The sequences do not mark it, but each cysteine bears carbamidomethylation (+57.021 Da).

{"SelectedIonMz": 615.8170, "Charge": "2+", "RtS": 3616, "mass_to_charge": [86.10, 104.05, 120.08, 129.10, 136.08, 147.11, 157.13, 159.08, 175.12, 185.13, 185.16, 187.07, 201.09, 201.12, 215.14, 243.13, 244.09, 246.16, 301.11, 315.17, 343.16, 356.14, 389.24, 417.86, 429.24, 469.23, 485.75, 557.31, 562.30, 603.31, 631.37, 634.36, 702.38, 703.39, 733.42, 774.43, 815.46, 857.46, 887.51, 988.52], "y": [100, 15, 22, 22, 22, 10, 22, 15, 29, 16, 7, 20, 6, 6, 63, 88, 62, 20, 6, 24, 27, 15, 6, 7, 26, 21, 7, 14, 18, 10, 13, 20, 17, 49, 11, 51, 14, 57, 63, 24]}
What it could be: {"IEMPEELLEK": "almost certain, 99%"}
Calculated monoisotopic mass: 1229.6213 Da; Share of listed intensity explained: 40%; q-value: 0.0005; From protein: Trehalose 6-phosphate phosphatase (Tppl, Q9VM18); Organism: Drosophila melanogaster
Peak annotations:
  86.10 L/I immonium
  104.05 M immonium
  129.10 y1-H2O
  147.11 y1
  215.14 a2
  243.13 b2
  356.14 int. PEE
  389.24 y3
  429.24 y7 2+
  485.75 y8-H2O 2+
  631.37 y5
  857.46 y7
Probably mixed in: DAGVIAGLQVMR (2+, m/z 615.34): y1 175.12, b2 187.07, b3 244.09, b4 343.16, y6 703.39, y7 774.43, y8 887.51

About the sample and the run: Source species: Drosophila melanogaster. The sample: material: flight muscle. The proteins underwent trypsin digestion. Precursors were fragmented using HCD; instrument: Q Exactive HF.